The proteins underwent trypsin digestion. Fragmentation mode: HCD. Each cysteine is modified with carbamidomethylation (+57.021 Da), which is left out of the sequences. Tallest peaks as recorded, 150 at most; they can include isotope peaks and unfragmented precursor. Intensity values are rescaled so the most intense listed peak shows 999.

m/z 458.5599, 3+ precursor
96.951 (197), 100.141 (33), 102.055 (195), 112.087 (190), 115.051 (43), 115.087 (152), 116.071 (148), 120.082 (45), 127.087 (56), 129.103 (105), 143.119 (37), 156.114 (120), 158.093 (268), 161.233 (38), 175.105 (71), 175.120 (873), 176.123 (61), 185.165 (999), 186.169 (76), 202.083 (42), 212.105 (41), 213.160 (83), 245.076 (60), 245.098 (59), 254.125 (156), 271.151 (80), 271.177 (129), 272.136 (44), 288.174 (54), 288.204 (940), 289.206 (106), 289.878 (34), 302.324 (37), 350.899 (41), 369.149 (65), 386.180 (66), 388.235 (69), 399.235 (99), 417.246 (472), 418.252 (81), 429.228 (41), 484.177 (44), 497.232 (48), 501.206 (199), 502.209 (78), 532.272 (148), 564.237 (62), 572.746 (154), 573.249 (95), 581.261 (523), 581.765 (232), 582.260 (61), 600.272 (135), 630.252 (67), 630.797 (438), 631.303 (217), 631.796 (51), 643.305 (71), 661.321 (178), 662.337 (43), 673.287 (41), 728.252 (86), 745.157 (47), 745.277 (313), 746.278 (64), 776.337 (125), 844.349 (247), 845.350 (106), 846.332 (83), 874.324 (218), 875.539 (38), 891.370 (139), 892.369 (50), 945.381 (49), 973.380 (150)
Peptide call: LVNRDDEDELR
Match confidence: confident
Alternative assignments: none
Modified residues: none; Precursor error: -0.3 ppm; Bond coverage: 9 of 10; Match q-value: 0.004; Precursor neutral mass: 1372.658 Da; Residues whose order the peaks leave open: N3-R4
Marked peaks: 102.06 -> E immonium, 112.09 -> R-NH3 immonium, 158.09 -> y(1)-NH3, 175.12 -> y(1), 176.12 -> y(1)+i, 185.17 -> a(2), 186.17 -> a(2)+i, 213.16 -> b(2), 245.08 -> internal DE, 271.15 -> internal NR, 271.18 -> y(2)-NH3, 272.14 -> internal RD, 288.20 -> y(2), 289.21 -> y(2)+i, 386.18 -> internal NRD, 399.24 -> y(3)-H2O, 417.25 -> y(3), 418.25 -> y(3)+i, 501.21 -> internal NRDD, 502.21 -> internal NRDD+i, 532.27 -> y(4), 572.75 -> y(9)-NH3(2+), 573.25 -> y(9)-NH3(2+)+i, 581.26 -> y(9)(2+), 581.77 -> y(9)(2+)+i, 600.27 -> b(10)(2+), 630.80 -> y(10)(2+), 631.30 -> y(10)(2+)+i, 643.31 -> y(5)-H2O, 661.32 -> y(5), 776.34 -> y(6), 891.37 -> y(7), 892.37 -> y(7)+i